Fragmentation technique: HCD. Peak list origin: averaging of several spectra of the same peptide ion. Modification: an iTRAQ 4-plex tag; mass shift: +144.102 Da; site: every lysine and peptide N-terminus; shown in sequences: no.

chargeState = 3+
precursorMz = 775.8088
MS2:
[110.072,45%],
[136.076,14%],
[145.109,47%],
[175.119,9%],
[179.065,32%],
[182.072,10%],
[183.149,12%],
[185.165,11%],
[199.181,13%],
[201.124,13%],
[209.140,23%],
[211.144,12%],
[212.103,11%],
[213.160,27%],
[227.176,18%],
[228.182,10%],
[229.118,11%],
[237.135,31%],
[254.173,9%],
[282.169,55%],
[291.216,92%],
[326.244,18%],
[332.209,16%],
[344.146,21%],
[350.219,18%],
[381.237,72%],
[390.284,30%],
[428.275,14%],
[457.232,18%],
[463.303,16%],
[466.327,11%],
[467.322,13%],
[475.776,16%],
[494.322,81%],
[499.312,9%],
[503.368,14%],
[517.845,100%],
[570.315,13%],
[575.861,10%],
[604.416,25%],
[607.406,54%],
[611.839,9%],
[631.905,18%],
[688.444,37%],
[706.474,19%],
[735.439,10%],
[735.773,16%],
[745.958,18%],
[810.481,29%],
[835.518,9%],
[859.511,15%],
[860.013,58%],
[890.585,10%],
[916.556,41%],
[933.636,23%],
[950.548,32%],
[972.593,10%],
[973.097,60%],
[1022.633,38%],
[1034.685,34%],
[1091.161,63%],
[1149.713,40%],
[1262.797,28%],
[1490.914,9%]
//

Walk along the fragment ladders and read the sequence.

From precursor m/z 775.8088 and charge 3+, the neutral mass comes to 2324.405 Da.

y series, C-terminal residue first, counted from water plus a proton (19.018):
y1 291.216: +272.198 = K(+144.10)
y2 390.284: +99.068 = V
y3 503.368: +113.084 = L/I
y4 604.416: +101.048 = T
y6 933.636: +329.220 = a gap (could be G + K(+144.10), in either order)
y7 1034.685: +101.049 = T
y8 1149.713: +115.028 = D
y9 1262.797: +113.084 = L/I
y11 1490.914: +228.117 = a gap (could be D + L/I, or E + V, in either order)
From the last y ion to the intact peptide (MH+): 834.50 = residues not identified by this step

b ladder as read from the N-terminus, with a proton (1.007) as the base:
b1 282.169: +281.162 = H with the terminal +144.10
b2 381.237: +99.068 = V
b3 494.322: +113.085 = L/I
b4 607.406: +113.084 = L/I
b5 706.474: +99.068 = V
b6 835.518: +129.044 = E
b7 950.548: +115.030 = D

The complement of y 1262.797 lies 113.07 from b 950.548: L/I

Combined: HVLLVEDLLDT(329.220 Da)TLVK. These steps give only the mass of each gap. L stands for leucine or isoleucine, which have the same mass.

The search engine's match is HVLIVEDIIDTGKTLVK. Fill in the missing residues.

329.220 Da is GK[iTRAQ4plex], whose residues add up to 329.218.
Total: 2324.404 Da calculated, 2324.405 Da from the precursor.

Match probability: 0.99
Peaks accounted for:
y1 291.216
y2 390.284
y3 503.368
y4 604.416
y6 933.636
y6++ 467.322
y7 1034.685
y7++ 517.845
y8 1149.713
y9 1262.797
y9++ 631.905
y10++ 688.444
y11 1490.914
y11++ 745.958
y12++ 810.481
y13++ 860.013
y14++ 916.556
y15++ 973.097
y16++ 1022.633
b1 282.169
b2 381.237
b3 494.322
b4 607.406
b5 706.474
b6 835.518
b7 950.548
b7++ 475.776
a1 254.173
a3 466.327
internal-VL-CO 185.165
internal-LI-CO 199.181
internal-VE-CO 201.124
internal-VL 213.160
internal-LI 227.176
internal-VE 229.118
internal-VLI 326.244
internal-VED 344.146
internal-IVED 457.232
imm. H 110.072
intact tag 145.109